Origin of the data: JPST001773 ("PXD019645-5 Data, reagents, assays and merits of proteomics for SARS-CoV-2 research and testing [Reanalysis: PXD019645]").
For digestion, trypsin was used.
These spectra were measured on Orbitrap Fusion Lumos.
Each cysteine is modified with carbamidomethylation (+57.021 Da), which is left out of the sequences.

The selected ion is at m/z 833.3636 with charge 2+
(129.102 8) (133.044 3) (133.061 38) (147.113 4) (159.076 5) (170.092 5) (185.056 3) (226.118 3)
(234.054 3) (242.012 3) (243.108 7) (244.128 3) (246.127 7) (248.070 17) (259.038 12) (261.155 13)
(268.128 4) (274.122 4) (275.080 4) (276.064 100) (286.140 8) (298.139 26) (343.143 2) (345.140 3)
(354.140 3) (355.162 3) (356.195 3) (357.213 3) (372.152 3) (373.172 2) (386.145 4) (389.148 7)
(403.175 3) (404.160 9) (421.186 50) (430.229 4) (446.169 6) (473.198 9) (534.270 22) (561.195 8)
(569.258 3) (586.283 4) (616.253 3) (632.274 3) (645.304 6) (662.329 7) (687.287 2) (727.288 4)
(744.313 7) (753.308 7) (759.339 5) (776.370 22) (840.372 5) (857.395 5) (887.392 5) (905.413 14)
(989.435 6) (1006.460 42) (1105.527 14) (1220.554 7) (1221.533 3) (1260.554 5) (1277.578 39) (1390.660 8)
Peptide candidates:
* DCIGDVTENQICNK 0.99
Modified residues: only the fixed ones; Formula: C65H108N20O27S2; Theoretical neutral mass: 1664.7134 Da; Error: -0.5 ppm; Bonds covered: 12 of 13; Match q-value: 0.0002
Fragment annotation:
* 147.113 = y1
* 261.155 = y2
* 421.186 = y3
* 534.270 = y4
* 662.329 = y5
* 776.370 = y6
* 905.413 = y7
* 1006.460 = y8
* 1105.527 = y9
* 1220.554 = y10
* 1277.578 = y11
* 1390.660 = y12
* 276.064 = b2
* 389.148 = b3
* 446.169 = b4
* 561.195 = b5
* 129.102 = y1-H2O
* 244.128 = y2-NH3
* 403.175 = y3-H2O
* 404.160 = y3-NH3
* 645.304 = y5-NH3
* 759.339 = y6-NH3
* 989.435 = y8-NH3
* 1260.554 = y11-NH3
* 248.070 = a2
* 243.108 = int(NQ)
* 246.127 = int(CI-CO)
* 274.122 = int(CI)
* 275.080 = int(CN)
* 286.140 = int(IGD)
* 345.140 = int(TEN)
* 354.140 = int(ENQ-H2O)
* 356.195 = int(NQI)
* 372.152 = int(ENQ)
* 373.172 = int(GDVT)
* 473.198 = int(TENQ)
* 133.044 = immonium C(cam)